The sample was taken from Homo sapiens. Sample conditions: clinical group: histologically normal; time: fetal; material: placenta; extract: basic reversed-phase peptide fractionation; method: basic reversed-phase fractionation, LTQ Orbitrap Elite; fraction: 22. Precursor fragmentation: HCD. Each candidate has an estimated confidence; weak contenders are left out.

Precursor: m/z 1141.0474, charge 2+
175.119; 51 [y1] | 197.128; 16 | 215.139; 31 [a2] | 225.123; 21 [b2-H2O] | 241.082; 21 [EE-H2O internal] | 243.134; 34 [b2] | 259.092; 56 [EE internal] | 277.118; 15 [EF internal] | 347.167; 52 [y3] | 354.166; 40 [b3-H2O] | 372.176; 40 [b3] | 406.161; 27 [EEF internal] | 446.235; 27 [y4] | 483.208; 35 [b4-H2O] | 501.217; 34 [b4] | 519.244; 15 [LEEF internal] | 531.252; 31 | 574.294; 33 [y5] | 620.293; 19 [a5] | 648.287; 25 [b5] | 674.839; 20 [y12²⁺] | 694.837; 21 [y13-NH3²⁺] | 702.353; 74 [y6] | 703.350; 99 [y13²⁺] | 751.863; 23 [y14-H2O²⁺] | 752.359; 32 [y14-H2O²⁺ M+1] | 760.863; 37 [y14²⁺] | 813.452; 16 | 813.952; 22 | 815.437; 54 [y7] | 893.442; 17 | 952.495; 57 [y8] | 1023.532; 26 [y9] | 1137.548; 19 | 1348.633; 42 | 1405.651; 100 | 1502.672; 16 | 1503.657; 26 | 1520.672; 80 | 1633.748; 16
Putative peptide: ELEEFIN[Deamidated]GPNNAHIQQVGDR
Assignment confidence: 99%
Close rivals: none
Modifications: deamidation on N7; Monoisotopic mass: 2280.0771 Da; Matched intensity: 72%; Backbone bonds with an ion: 15 of 19; Protein match: Clathrin heavy chain 1 (CLTC, Q00610); Position in protein: 1185-1204; Residues the ladder does not order: E1-L2, P9-N11, G18-D19